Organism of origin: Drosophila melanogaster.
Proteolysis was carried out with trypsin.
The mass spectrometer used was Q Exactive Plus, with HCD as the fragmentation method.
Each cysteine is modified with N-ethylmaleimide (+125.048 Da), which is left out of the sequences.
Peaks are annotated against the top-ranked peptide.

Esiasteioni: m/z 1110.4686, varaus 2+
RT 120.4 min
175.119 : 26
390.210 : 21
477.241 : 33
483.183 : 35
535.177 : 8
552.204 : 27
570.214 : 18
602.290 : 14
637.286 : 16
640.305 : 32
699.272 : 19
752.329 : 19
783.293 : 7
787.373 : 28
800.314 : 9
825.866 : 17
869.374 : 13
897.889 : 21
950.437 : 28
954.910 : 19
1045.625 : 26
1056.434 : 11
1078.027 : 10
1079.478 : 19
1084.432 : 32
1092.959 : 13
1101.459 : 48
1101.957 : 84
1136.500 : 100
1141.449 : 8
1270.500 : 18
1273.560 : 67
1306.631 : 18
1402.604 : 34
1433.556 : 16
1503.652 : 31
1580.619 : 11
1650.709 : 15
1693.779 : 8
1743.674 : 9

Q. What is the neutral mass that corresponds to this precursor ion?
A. Evaluating 2 × (m/z − 1.00728) gives 2218.923 Da.

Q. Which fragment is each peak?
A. 1136.500 y9 | 1101.957 precursor-NH3++ | 1273.560 y10 | 1101.459 precursor-H2O++ | 483.183 b5 | 1402.604 y11 | 477.241 y4 | 1084.432 b10 | 640.305 y5 | 1503.652 y12 | 950.437 y7 | 787.373 y6 | 552.204 b6-H2O | 175.119 y1 | 390.210 y3 | 897.889 y15++ | 752.329 y12++ | 1079.478 y8 | 954.910 y16++ | 699.272 b7-H2O | 1270.500 b12 | 570.214 b6 | 825.866 y13++ | 1433.556 b13 | 637.286 y10++ | 1650.709 y13 | 869.374 y14++ | 1580.619 b14 | 1056.434 a10 | 800.314 b8-H2O | 1141.449 b11

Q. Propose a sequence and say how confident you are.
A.
#1 (-17.03)-QAENGSFTEHGEYFYSSQR (99%)

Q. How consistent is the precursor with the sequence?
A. By calculation the m/z is 1110.4669, which means an error of +1.6 ppm.

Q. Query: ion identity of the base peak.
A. m/z 1136.500 is labelled y9, which refers to the last 9 residues (GEYFYSSQR), charge 1+.

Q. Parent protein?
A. TEP1-F (Tep4, M9PDR0), residues 1103 to 1121; it is shared, with other genes numbering 1.